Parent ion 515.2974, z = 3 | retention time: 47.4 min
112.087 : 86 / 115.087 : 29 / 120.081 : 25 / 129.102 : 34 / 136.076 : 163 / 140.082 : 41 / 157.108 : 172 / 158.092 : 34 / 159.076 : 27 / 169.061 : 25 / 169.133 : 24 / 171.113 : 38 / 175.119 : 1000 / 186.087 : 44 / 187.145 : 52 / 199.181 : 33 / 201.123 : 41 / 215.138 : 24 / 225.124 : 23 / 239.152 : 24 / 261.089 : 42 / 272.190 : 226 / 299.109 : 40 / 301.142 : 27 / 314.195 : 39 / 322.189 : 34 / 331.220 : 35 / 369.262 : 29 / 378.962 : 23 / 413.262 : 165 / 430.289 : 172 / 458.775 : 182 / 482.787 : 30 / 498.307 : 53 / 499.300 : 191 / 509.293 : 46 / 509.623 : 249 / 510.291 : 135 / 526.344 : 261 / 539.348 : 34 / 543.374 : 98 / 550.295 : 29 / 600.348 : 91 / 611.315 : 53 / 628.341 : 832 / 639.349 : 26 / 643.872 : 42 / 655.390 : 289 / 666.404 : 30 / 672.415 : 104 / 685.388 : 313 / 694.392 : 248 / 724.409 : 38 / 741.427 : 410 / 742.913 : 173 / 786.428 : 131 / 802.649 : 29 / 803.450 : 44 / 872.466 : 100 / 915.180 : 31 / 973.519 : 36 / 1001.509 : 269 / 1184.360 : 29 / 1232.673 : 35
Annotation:
* 175.119 = y1
* 331.220 = y2
* 430.289 = y3
* 543.374 = y4
* 272.190 = y4^2+
* 672.415 = y5
* 803.450 = y6
* 458.775 = y7^2+
* 643.872 = y11^2+
* 694.392 = y12^2+
* 499.300 = b5
* 628.341 = b6
* 741.427 = b7
* 872.466 = b8
* 1001.509 = b9
* 685.388 = b12^2+
* 157.108 = y1-H2O
* 158.092 = y1-NH3
* 314.195 = y2-NH3
* 413.262 = y3-NH3
* 526.344 = y4-NH3
* 655.390 = y5-NH3
* 786.428 = y6-NH3
* 550.295 = y9-NH3^2+
* 611.315 = b6-NH3
* 600.348 = a6
* 973.519 = a9
* 509.293 = precursor-H2O^3+
* 509.623 = precursor-NH3^3+
* 171.113 = IG internal
* 187.145 = TI-CO internal
* 215.138 = TI internal
* 261.089 = ME internal
* 369.262 = LVR internal
* 498.307 = ELVR internal
* 112.087 = immonium R-NH3
Peptide: RTIGAELMELVRR (very high)
Modifications: none
Theoretical neutral mass: 1542.8664 Da
Error: +2.5 ppm
Explained intensity: 83%
Cleavages seen: 10 of 12
From protein: NCK-interacting protein with SH3 domain (NCKIPSD, Q9NZQ3)
Position in protein: 310-322
Precursor neutral mass: 1542.870 Da
Order taken from the database: I3-A5

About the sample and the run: Material from Homo sapiens was analysed. Fragmented by HCD.